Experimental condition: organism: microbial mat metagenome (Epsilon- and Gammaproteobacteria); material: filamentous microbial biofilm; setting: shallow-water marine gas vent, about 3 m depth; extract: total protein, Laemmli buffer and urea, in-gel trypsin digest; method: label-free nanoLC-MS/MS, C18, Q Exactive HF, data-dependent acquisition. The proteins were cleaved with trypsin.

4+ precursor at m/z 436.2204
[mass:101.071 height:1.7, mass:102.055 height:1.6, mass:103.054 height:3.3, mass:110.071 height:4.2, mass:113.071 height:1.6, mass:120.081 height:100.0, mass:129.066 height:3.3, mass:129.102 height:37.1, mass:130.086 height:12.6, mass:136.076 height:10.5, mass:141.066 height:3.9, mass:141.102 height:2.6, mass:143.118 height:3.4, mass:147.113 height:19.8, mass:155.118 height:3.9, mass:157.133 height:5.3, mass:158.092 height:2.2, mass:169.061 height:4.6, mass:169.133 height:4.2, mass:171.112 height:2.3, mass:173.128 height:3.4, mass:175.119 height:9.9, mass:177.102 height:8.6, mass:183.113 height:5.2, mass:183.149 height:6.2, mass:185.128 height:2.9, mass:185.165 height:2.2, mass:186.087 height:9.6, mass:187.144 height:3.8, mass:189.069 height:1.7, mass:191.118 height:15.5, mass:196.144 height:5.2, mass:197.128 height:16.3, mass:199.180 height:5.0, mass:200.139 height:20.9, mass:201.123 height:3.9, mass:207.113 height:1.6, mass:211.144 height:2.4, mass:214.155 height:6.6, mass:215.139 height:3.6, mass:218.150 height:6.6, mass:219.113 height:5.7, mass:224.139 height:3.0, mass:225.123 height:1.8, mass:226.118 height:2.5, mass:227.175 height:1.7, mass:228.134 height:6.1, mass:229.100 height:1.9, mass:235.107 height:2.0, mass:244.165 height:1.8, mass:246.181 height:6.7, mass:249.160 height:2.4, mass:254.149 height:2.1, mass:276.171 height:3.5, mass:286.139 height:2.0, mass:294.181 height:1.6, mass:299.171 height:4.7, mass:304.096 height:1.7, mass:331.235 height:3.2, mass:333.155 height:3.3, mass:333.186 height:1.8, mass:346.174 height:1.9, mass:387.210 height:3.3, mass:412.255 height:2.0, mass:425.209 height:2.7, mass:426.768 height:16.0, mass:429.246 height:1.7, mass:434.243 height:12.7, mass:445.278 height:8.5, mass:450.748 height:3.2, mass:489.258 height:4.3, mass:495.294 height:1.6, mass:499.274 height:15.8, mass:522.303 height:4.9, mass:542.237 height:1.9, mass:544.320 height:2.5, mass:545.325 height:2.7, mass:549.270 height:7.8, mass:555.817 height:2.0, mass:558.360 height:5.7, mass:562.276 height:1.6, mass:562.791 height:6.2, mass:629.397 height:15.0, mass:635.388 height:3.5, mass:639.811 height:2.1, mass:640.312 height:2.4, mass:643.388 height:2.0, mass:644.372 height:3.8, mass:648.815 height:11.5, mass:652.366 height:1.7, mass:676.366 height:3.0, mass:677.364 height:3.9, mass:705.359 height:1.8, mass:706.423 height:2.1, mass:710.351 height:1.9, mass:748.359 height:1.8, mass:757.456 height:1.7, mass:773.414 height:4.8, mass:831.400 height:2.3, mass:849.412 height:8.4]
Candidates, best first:
* FANLGDFKGDKN(+0.98)GMVK - 99%
Modifications: deamidation on N12
Elemental formula: C77H120N20O24S
Theoretical neutral mass: 1740.8505 Da
Intensity explained: 45%
Bond coverage: 11 of 15
What each peak is: 147.113 [y1]; 246.181 [y2]; 434.243 [y4]; 549.270 [y5]; 677.364 [y6]; 849.412 [y8]; 425.209 [y8^2+]; 489.258 [y9^2+]; 562.791 [y10^2+]; 648.815 [y12^2+]; 705.359 [y13^2+]; 219.113 [b2]; 333.155 [b3]; 129.102 [y1-H2O]; 130.086 [y1-NH3]; 831.400 [y8-H2O]; 639.811 [y12-H2O^2+]; 191.118 [a2]; 286.139 [int. LGD]; 299.171 [int. ANL]; 304.096 [int. N(+0.98)GM]; 429.246 [int. KGDK]; 120.081 [F immonium]; 640.312 [y12-H2O^2+ isotope]